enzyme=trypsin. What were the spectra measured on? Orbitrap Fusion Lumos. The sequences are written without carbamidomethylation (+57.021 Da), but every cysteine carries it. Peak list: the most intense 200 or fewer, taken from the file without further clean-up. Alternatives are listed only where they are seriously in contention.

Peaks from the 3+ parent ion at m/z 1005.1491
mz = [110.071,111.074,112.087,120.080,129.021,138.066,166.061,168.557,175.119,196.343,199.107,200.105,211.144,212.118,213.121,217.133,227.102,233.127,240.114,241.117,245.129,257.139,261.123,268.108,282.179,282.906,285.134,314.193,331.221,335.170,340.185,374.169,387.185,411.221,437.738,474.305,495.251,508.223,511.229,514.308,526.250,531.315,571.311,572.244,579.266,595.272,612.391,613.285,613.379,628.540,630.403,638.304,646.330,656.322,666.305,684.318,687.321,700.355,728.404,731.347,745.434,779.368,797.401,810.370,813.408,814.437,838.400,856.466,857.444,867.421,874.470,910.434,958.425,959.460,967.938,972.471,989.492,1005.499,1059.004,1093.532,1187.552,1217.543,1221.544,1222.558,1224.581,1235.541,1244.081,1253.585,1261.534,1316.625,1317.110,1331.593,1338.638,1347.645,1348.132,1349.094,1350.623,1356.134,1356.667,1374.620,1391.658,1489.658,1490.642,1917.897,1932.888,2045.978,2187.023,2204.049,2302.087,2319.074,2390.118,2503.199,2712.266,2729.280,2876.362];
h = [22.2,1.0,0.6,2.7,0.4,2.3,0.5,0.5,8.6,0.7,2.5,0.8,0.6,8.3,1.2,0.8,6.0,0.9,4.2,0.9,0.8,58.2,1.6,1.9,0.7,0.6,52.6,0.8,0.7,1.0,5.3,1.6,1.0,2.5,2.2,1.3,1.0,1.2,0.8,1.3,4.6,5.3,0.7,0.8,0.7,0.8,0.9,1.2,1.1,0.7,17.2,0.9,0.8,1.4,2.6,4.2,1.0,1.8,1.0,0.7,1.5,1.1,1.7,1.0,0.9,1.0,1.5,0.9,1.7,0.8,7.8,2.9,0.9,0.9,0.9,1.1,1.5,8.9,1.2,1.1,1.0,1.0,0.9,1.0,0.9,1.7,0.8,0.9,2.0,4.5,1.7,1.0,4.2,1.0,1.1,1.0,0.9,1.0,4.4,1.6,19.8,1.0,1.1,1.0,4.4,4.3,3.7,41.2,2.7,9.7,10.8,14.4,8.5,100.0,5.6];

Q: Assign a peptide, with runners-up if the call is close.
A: HFPELADSAINAQLDLCEDEDVSIRR [0.99]

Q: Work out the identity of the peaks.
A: y24 2729.280, a2 257.139, b2 285.134, y19 2204.049, imm H 110.071, y11 1391.658, y5 630.403, y22 2503.199, y21 2390.118, y20 2319.074, y1 175.119, y24-NH3 2712.266, y7 874.470, internal PE 227.102, y25 2876.362, internal PEL 340.185, internal PELAD 526.250, y23²⁺ 1316.625, y16 1932.888, y17 2045.978, y19-NH3 2187.023, y24³⁺ 910.434, imm F 120.080, internal PELA 411.221, internal PE-CO 199.107, y7²⁺ 437.738, y10-NH3 1261.534, y7-NH3 857.444, y11-NH3 1374.620, internal FPE 374.169, y8 989.492, y6 745.434, y4-NH3 514.308, y18²⁺ 1059.004, y5-NH3 613.379, y19-H2O²⁺ 1093.532, y8-NH3 972.471, y12-NH3 1489.658, internal LADS 387.185, b7 810.370, y8²⁺ 495.251, y6-NH3 728.404, imm H iso1 111.074, y24-H2O²⁺ 1356.134, y11-H2O²⁺ 687.321, y5-H2O 612.391, y7-H2O 856.466, y25³⁺ 959.460, internal FP-CO 217.133, internal FP 245.129, y2-NH3 314.193, b4 511.229, y2 331.221, imm R-NH3 112.087